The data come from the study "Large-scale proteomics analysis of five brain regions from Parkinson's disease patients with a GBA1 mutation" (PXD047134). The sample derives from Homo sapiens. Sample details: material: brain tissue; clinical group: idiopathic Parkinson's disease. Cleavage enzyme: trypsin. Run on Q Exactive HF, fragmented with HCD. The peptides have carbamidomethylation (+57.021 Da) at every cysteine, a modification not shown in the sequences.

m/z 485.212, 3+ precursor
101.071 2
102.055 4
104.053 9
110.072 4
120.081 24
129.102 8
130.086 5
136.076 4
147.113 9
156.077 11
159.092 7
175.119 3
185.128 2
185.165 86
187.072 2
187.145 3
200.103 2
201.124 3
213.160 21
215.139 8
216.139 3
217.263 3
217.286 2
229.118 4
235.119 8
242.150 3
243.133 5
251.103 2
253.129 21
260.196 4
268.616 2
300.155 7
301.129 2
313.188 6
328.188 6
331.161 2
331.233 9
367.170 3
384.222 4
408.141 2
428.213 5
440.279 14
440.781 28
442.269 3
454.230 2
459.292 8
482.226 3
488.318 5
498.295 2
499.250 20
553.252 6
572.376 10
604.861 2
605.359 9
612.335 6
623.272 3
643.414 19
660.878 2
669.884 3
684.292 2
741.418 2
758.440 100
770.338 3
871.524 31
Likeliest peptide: SKDYEFMWNPH - 0.95
Calculated monoisotopic mass: 1452.6132 Da; Bond coverage: 7 of 10; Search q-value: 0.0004; Taxon: Homo sapiens; Neutral mass: 1452.614 Da; Peptide ends: one end was not made by the enzyme; Order taken from the database: S1-D3, Y4-E5
Interpreted peaks: imm E = 102.055, imm M = 104.053, imm H = 110.072, imm F = 120.081, imm Y = 136.076, y1+ = 156.077, imm W = 159.092, y2-H2O+ = 235.119, y2+ = 253.129, y4-NH3++ = 268.616, b3+ = 331.161, y3+ = 367.170, y4+ = 553.252, b5+ = 623.272, y5+ = 684.292, b6+ = 770.338